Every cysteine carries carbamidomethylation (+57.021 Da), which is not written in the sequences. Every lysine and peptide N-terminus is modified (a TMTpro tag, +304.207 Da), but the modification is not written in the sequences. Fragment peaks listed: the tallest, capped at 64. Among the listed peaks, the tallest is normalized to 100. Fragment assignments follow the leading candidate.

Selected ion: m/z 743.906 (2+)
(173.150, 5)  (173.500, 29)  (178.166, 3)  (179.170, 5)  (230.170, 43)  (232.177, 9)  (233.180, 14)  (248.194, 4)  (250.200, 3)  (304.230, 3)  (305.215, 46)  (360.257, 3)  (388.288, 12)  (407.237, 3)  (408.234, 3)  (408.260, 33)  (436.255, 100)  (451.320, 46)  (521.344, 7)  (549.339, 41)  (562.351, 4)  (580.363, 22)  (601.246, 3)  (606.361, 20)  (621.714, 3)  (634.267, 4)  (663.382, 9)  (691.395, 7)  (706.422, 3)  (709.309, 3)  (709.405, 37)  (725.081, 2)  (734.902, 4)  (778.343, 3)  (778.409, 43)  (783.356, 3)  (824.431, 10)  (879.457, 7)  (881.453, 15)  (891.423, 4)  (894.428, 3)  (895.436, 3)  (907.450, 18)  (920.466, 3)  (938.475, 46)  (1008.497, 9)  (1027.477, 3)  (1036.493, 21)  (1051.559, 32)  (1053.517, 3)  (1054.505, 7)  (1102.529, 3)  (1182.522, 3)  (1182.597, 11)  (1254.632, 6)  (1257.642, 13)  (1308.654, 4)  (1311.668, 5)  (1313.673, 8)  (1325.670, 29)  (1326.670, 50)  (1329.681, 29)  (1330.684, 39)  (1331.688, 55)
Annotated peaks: b1 (436.255), y1 (451.320), cleaved tag (305.215), y6 (938.475), b5 (778.409), b2 (549.339), y3 (709.405), a1 (408.260), y7 (1051.559), y2 (580.363), b7 (1036.493), b3 (606.361), b6 (907.450), y5 (881.453), y4 (824.431), a7 (1008.497), b4 (663.382), a2 (521.344), y3-H2O (691.395), a6 (879.457), y2-H2O (562.351), precursor-H2O^2 (734.902), y6-H2O (920.466)
Putative peptide: MLGGDEEK [99%]
Molecular formula: C51[13C]14H109N11[15N]4O21S | Monoisotopic mass: 1485.7994 Da | Bonds covered: 7 of 7 | Species: Rattus norvegicus | Residues the ladder does not order: none

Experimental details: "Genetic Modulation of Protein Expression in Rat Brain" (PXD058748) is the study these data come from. organism=Rattus norvegicus. The sample: material: whole brain. The proteins underwent trypsin digestion. Measured on Orbitrap Fusion (HCD).